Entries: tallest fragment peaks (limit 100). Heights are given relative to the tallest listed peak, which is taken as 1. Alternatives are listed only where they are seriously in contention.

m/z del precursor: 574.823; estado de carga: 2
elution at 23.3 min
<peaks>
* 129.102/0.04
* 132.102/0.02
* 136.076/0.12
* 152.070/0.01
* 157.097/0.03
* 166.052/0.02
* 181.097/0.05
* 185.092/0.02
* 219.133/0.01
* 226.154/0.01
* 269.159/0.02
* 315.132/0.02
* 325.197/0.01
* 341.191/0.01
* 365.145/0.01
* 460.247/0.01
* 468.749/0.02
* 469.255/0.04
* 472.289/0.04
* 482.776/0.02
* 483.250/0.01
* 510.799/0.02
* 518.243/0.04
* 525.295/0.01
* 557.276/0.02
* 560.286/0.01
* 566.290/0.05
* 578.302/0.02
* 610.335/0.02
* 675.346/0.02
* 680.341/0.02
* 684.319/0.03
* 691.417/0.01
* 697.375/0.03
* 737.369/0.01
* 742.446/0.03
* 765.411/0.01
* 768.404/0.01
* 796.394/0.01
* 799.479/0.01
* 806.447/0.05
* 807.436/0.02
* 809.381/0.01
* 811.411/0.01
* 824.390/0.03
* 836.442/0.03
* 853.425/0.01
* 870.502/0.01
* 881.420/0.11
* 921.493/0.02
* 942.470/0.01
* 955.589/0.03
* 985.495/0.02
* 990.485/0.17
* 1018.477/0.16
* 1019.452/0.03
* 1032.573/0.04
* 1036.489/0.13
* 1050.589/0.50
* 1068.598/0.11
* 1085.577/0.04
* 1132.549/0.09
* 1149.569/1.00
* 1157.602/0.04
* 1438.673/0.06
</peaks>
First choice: SPKASSKLAIM[Oxidation]
Est. probability: 90%
Modifications: oxidation on M11
Elemental formula: C49H89N13O16S
Theoretical neutral mass: 1147.6271 Da
Matched intensity: 4%
Bonds covered: 6 of 10
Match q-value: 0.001
Protein match: Replication factor C subunit 1 (RFC1, P35251)
Protein positions: 312-322
Protein's organism: Homo sapiens
Measured neutral mass: 1147.631 Da
Residues whose order the peaks leave open: S1-P2, S5-L8
Assigned peaks: y_1 = 166.052 | y_7 = 765.411 | y_8 = 836.442 | y_9++ = 482.776 | b_2 = 185.092 | b_8 = 799.479 | b_9 = 870.502 | a_2 = 157.097

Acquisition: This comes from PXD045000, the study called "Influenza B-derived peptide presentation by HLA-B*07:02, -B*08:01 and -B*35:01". The sample derives from Homo sapiens. The sample: strain: C1R.B*07:02; material: B-lymphoblastoid cells; genotype: transfected with HLA-B*07:02; treatment: uninfected; extract: HLA class I peptides immunopurified with W6/32 antibody; fraction: pool 6. The samples were not digested with a protease. The instrument used was Q Exactive.